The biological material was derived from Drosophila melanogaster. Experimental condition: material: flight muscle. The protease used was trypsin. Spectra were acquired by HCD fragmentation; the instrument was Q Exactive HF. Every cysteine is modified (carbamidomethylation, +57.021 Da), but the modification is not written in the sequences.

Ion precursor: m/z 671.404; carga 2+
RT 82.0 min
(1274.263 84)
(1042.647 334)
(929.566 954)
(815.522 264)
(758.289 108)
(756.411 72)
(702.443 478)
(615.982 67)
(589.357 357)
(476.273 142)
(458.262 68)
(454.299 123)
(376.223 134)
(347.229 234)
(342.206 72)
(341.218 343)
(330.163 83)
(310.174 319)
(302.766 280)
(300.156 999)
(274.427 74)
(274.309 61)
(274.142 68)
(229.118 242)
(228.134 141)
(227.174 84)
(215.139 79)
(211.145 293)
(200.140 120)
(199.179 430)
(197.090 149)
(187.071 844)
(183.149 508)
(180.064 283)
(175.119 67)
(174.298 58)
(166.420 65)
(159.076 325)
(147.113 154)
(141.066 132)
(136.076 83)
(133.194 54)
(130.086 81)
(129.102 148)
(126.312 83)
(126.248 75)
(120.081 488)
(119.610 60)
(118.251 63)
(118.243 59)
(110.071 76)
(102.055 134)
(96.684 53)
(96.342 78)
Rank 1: GELINLLLESIK
Estimated confidence: secure
Other contenders: none found
Mods: none; Calculated mass: 1340.7915 Da; Matched intensity: 60%; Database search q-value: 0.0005; Observed mass: 1340.793 Da; Stretches of unproven order: G1-E2, S10-I11
What each peak is: 102.055 is immonium E, 129.102 is y1-18, 130.086 is y1-17, 147.113 is y1, 159.076 is a2, 187.071 is b2, 199.179 is LI-28 internal, 200.140 is IN-28 internal, 227.174 is LI internal, 228.134 is IN internal, 300.156 is b3, 341.218 is LIN internal, 347.229 is y3, 454.299 is LINL internal, 458.262 is y4-18, 476.273 is y4, 589.357 is y5, 702.443 is y6, 815.522 is y7, 929.566 is y8, 1042.647 is y9